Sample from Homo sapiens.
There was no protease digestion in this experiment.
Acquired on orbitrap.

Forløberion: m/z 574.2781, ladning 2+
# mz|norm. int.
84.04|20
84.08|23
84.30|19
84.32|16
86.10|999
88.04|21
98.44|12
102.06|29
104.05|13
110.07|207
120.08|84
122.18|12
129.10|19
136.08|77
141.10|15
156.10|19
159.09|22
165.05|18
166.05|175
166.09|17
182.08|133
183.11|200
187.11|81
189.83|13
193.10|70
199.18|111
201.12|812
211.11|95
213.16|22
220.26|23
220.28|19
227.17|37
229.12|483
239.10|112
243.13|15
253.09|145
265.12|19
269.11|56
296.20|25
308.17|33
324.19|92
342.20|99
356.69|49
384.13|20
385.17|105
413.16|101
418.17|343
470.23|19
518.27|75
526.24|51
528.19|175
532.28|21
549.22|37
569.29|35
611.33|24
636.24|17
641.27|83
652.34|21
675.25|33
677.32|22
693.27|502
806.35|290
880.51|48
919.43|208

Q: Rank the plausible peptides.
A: EVLLGSMHDF [secure, 99%]

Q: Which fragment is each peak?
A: 84.04 E-H2O immonium, 86.10 L/I immonium, 88.04 D immonium, 102.06 a1+, 104.05 M immonium, 110.07 H immonium, 120.08 F immonium, 166.09 y1+, 199.18 int(LL-CO), 201.12 a2+, 211.11 b2-H2O+, 213.16 int(VL), 227.17 int(LL), 229.12 b2+, 253.09 int(HD), 269.11 int(MH), 324.19 b3-H2O+, 342.20 b3+, 384.13 int(MHD), 413.16 int(GSMH), 418.17 y3+, 549.22 y4+, 636.24 y5+, 675.25 y6-H2O+, 693.27 y6+, 806.35 y7+, 919.43 y8+

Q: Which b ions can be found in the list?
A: b2 and b3.

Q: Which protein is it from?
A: Ubiquitin-associated protein 1-like (UBAP1L, F5GYI3), residues 34 to 43.